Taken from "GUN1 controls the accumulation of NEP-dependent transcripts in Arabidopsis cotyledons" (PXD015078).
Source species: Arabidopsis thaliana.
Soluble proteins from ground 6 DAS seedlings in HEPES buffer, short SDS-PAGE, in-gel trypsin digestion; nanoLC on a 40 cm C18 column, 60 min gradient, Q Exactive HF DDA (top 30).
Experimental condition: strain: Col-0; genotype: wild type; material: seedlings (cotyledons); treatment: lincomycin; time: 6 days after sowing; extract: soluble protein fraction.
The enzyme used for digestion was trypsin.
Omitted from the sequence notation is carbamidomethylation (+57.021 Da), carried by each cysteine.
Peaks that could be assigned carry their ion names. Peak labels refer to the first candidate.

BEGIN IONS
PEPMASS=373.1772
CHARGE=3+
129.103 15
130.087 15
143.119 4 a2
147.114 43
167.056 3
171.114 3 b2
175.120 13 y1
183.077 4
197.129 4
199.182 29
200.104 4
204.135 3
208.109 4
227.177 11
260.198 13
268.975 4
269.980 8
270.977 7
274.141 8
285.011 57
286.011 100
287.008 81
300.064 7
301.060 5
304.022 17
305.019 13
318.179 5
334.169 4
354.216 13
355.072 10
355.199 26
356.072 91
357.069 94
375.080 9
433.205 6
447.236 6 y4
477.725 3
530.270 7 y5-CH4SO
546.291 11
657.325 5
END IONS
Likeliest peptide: VATDHM(ox)GQSR 80%